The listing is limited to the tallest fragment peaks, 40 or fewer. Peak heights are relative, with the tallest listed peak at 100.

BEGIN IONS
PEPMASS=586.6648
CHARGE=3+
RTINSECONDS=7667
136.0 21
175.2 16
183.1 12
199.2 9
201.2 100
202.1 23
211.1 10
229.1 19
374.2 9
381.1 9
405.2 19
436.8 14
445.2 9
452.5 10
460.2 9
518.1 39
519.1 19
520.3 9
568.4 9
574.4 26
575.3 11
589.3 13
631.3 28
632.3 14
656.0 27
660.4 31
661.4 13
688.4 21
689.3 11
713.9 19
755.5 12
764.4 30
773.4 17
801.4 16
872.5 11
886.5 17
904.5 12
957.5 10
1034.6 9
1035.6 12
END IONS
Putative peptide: (+26.02)-LAYAENIALLAETALR, probability 0.85
Theoretical neutral mass: 1756.9723 Da
Precursor error: +0.1 ppm
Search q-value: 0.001
Stretches of unproven order: L1-A2, T13-L15
Fragment matches:
- imm Y, 136.0
- y1, 175.2
- a2, 183.1
- b2, 211.1
- b3, 374.2
- b8(2+), 436.8
- b4, 445.2
- y4, 460.2
- b5, 574.4
- b5 isotope, 575.3
- y5, 589.3
- y6, 660.4
- y6 isotope, 661.4
- b6, 688.4
- b6 isotope, 689.3
- y7-18, 755.5
- y7, 773.4
- b7, 801.4
- b8, 872.5
- y8, 886.5
- y9, 957.5

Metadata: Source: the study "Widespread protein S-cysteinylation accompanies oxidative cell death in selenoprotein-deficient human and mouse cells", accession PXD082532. Organisms in this study: Homo sapiens and Mus musculus. The study asks whether disrupting selenocysteine metabolism upstream of GPX4 drives oxidative cell death, measuring protein S-cysteinylation. PSTK-knockout human HT-1080 cells and Txnrd1-knockout mouse Pfa1 cells were treated with or without buthionine sulfoximine to deplete glutathione, in the presence of liproxstatin-1, and cysteinylated, NEM-capped and unmodified cysteines were quantified in the same run. Sample details: extract: in-gel tryptic digest. Digest: trypsin. Measured on Orbitrap Fusion Lumos (HCD). Fragment m/z values are accurate only to about 0.5.